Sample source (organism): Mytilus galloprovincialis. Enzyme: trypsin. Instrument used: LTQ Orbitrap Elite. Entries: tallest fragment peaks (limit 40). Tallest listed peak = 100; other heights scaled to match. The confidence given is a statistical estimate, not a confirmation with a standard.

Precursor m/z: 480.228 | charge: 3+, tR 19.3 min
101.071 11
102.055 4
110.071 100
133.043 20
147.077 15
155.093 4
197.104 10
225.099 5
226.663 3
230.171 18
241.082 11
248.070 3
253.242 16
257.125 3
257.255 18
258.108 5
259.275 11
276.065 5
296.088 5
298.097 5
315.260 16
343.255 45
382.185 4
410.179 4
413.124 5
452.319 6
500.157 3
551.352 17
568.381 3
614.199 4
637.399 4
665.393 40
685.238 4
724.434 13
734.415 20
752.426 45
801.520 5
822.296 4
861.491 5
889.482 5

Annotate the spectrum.
110.071 [immonium H]; 343.255 [b_1]; 752.426 [b_5]; 665.393 [b_4]; 133.043 [immonium C(cam)]; 734.415 [b_5-18]; 230.171 [tag ion]; 551.352 [b_3]; 315.260 [a_1]; 147.077 [y_1]; 724.434 [a_5]; 101.071 [immonium Q]; 197.104 [internal-SH-28]; 452.319 [a_2]; 276.065 [internal-C[+57.0215]D]; 225.099 [internal-SH]; 861.491 [a_6]; 298.097 [internal-HC[+57.0215]]; 413.124 [internal-HC[+57.0215]D]; 889.482 [b_6]; 258.108 [y_2-17]; 637.399 [a_4]; 410.179 [internal-HANS]; 257.125 [y_2-18]; 248.070 [internal-C[+57.0215]D-28]; 500.157 [internal-SHC[+57.0215]D]

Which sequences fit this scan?
[+229.1629]-LHANSHC[+57.0215]DQQ (confident)

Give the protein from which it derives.
C-type lectin domain-containing protein (MGAL_10B066371, A0A8B6DQ42), residues 175 to 184.

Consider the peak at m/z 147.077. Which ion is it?
Peak at m/z 147.077, assigned y_1: the last residue (Q), charge 1+.

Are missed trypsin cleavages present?
It has none.